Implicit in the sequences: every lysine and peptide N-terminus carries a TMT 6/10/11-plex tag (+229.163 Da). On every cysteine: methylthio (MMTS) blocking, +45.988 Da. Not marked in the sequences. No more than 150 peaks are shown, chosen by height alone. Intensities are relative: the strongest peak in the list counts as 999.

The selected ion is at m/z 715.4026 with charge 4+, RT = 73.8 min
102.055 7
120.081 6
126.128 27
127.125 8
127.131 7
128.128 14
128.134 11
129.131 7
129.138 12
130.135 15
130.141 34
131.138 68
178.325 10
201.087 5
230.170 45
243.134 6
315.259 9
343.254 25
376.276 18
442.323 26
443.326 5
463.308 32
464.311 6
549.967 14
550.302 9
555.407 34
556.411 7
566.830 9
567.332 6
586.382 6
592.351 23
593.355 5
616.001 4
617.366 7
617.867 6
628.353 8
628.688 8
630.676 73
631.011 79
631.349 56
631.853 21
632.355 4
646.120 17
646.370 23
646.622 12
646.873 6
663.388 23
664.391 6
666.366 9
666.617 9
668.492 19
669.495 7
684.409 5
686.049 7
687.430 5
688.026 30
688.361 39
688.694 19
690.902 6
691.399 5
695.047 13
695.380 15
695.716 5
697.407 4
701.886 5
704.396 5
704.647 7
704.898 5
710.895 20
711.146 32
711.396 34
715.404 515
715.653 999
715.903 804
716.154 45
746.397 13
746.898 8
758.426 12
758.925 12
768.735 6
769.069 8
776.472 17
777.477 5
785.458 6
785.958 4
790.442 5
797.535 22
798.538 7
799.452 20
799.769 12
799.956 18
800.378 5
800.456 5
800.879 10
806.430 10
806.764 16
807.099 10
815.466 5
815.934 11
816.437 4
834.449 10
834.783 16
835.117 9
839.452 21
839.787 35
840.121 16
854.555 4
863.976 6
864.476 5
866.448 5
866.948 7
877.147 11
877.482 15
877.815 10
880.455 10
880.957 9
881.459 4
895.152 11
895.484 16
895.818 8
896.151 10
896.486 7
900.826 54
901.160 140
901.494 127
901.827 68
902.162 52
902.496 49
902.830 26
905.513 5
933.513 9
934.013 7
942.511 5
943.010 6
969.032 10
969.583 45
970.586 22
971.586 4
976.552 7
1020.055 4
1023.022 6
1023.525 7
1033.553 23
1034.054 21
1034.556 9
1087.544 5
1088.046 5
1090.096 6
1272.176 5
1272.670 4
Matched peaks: precursor⁴⁺ iso1 at 715.653, precursor⁴⁺ iso2 at 715.903, precursor⁴⁺ at 715.404, y14³⁺ iso1 at 631.011, y14³⁺ at 630.676, reporter at 131.138, y14³⁺ iso2 at 631.349, cleaved tag at 230.170, precursor⁴⁺ iso3 at 716.154, b7 at 969.583, y16³⁺ iso1 at 688.361, y20³⁺ iso1 at 839.787, reporter at 130.141, precursor-NH3⁴⁺ iso1 at 711.396, b3 at 555.407, precursor-NH3⁴⁺ at 711.146, y2 at 463.308, y16³⁺ at 688.026, reporter at 126.128, b2 at 442.323, b1 at 343.254, b16-NH3²⁺ at 1033.553, y4 at 663.388, y3 at 592.351, b5 at 797.535, b7 iso1 at 970.586, b16-NH3²⁺ iso1 at 1034.054, y20³⁺ at 839.452, b12²⁺ at 799.452, precursor-H2O⁴⁺ at 710.895, y16³⁺ iso2 at 688.694, b4 at 668.492, y1 at 376.276, b12²⁺ iso1 at 799.956, y5 at 776.472, y19³⁺ iso1 at 806.764, y20³⁺ iso2 at 840.121, reporter at 130.135, b16³⁺ iso1 at 695.380, y12³⁺ at 549.967, reporter at 128.128, y11²⁺ at 746.397, b16³⁺ at 695.047, reporter at 129.138, reporter at 128.134, y12-NH3²⁺ at 815.934, y19³⁺ at 806.430, y13-NH3²⁺ at 880.455, b15-NH3²⁺ at 969.032, y19³⁺ iso2 at 807.099, y12³⁺ iso1 at 550.302, b16-NH3²⁺ iso2 at 1034.556, b14-NH3²⁺ at 933.513, y8²⁺ at 566.830, a1 at 315.259, y13-NH3²⁺ iso1 at 880.957, reporter at 127.125, y11²⁺ iso1 at 746.898, y18³⁺ iso1 at 769.069, b14³⁺ at 628.353, b14³⁺ iso1 at 628.688, b5 iso1 at 798.538, reporter at 127.131, b14-NH3²⁺ iso1 at 934.013, b3 iso1 at 556.411, y7 at 976.552, reporter at 129.131, Imm-E at 102.055, b4 iso1 at 669.495, y16-NH3²⁺ iso1 at 1023.525, b13²⁺ at 863.976, y4 iso1 at 664.391, b17-NH3²⁺ at 1090.096, y2 iso1 at 464.311, y8²⁺ iso1 at 567.332, y16-NH3²⁺ at 1023.022, y18³⁺ at 768.735, internal-IE at 243.134, y17-NH3²⁺ at 1087.544, b12²⁺ iso2 at 800.456, b10²⁺ at 684.409, b13²⁺ iso1 at 864.476, y17-NH3²⁺ iso1 at 1088.046, b16³⁺ iso2 at 695.716, b2 iso1 at 443.326, y5 iso1 at 777.477, y3 iso1 at 593.355, b12-H2O²⁺ at 790.442, internal-AE at 201.087, y6 at 905.513, y12-NH3²⁺ iso1 at 816.437, y13-NH3²⁺ iso2 at 881.459, b6 at 854.555, b7 iso2 at 971.586
Top candidate: LVIIEGDLERTEERAELAESK, probability 0.99
Mods: only the fixed ones
Theoretical neutral mass: 2857.5802 Da
Precursor mass error: +0.4 ppm
Matched intensity: 80%
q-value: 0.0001
Species: Mus musculus
Observed mass: 2857.581 Da
Order taken from the database: L8-E9, T11-E12

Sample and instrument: Sample species: Mus musculus. Experimental condition: strain: C57BL/6J; material: quadriceps muscle; extract: TiO2 phosphopeptide enrichment (acetyl-lysine flow-through); sex: male; mixed groups: young, aged, aged + Corylin, pooled reference. The proteins had been digested by trypsin. Instrument for these spectra: Orbitrap Fusion Lumos.